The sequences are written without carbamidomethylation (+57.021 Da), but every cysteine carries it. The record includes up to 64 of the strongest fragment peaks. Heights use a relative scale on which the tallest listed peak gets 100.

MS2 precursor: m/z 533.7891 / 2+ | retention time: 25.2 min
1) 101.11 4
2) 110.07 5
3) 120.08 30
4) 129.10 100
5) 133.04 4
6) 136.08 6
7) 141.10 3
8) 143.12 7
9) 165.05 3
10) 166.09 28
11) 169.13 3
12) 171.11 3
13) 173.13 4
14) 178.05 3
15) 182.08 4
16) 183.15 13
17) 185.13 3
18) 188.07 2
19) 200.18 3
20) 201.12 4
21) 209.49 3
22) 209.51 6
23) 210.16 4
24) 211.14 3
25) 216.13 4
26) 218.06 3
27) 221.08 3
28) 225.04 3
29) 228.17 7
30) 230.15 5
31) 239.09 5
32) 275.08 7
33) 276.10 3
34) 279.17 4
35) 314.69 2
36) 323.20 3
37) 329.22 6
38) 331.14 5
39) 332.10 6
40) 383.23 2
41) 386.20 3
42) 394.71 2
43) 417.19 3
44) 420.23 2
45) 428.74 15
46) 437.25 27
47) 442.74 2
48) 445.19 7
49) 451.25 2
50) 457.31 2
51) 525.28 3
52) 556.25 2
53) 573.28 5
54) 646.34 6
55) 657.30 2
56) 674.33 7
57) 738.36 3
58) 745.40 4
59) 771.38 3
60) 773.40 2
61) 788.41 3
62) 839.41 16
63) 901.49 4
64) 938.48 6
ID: KVTKNCGLF, very strong, 99%
Formula: C47H79N13O13S
Theoretical neutral mass: 1065.5641 Da
Mass error: -0.4 ppm
Intensity explained: 36%
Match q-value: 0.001
Precursor neutral mass: 1065.564 Da
Order not fixed by the main ion series: N5-G7
Marked peaks: 120.08 (Imm-F) | 166.09 (y1) | 839.41 (y7) | 228.17 (b2) | 445.19 (int(NCGL)) | 938.48 (y8) | 332.10 (int(NCG)) | 329.22 (b3) | 331.14 (int(CGL)) | 901.49 (b8) | 101.11 (a1) | 133.04 (Imm-C(cam)) | 279.17 (y2) | 210.16 (b2-H2O) | 738.36 (y6) | 211.14 (b2-NH3) | 788.41 (b7) | 525.28 (prec-NH3^2) | 200.18 (a2) | 386.20 (b7-NH3^2) | 771.38 (b7-NH3) | 442.74 (b8-NH3^2) | 394.71 (b7^2) | 451.25 (b8^2) | 457.31 (b4)

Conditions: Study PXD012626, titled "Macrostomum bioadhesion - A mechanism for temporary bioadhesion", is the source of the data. Species of origin: Macrostomum lignano. Experimental condition: strain: DV1; material: adhesive footprints. The digesting enzyme was chymotrypsin. Acquired on Q Exactive with HCD.